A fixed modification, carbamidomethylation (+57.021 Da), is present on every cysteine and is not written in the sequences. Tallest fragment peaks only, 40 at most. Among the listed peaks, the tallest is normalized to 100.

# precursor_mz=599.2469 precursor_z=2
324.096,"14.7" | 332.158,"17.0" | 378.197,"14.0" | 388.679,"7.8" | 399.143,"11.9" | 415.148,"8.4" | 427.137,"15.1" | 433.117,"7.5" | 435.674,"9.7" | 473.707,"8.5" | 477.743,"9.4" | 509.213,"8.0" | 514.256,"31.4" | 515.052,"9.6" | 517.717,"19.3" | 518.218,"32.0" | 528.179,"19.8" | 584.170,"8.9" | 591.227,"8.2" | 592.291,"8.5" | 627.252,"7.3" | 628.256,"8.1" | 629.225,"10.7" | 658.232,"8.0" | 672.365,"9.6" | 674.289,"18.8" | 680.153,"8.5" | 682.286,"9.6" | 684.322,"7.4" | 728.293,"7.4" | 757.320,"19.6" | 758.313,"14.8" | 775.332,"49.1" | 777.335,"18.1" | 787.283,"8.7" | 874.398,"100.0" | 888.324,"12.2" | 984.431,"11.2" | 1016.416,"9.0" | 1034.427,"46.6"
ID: YCVTCHETK, probability 99%
Mods: only the fixed ones | Formula: C49H76N14O17S2 | Calculated monoisotopic mass: 1196.4954 Da | Error: -13.5 ppm | Share of listed intensity explained: 54% | Bonds covered: 5 of 8 | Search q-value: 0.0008 | Measured neutral mass: 1196.479 Da | Peptide ends: one end was not made by the enzyme
Fragment assignments:
514.256,y4
674.289,y5
775.332,y6
874.398,y7
1034.427,y8
517.717,y8^2
324.096,b2
757.320,y6-18
1016.416,y8-18
399.143,int(TCH)
427.137,int(CHE)
528.179,int(TCHE)

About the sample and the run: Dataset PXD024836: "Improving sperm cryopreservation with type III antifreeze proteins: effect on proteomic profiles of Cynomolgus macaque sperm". Sample conditions: organism: Macaca fascicularis; material: sperm. Cleavage enzyme: trypsin. MS instrument: timsTOF Pro.